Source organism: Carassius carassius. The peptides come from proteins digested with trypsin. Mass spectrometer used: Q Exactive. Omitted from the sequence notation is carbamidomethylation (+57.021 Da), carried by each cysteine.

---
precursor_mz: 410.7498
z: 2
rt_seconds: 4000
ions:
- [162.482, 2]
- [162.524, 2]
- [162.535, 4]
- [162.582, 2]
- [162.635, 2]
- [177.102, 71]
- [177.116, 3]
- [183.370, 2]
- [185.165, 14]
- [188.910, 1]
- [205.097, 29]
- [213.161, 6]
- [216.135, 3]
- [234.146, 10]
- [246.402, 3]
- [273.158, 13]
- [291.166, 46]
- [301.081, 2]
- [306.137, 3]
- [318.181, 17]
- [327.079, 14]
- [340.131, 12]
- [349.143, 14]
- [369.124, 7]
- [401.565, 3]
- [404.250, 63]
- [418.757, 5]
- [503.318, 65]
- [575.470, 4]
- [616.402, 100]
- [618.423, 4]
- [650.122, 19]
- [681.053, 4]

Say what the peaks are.
177.102 a2; 185.165 int(LV-CO); 205.097 b2; 213.161 int(LV); 216.135 y2-H2O; 234.146 y2; 273.158 y3-H2O; 291.166 y3; 318.181 b3; 404.250 y4; 503.318 y5; 616.402 y6

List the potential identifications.
- GFLVIGSK: very strong, 99%

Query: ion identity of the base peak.
Ion: y6. m/z: 616.402. Corresponds to the last 6 residues (LVIGSK), charge 1+.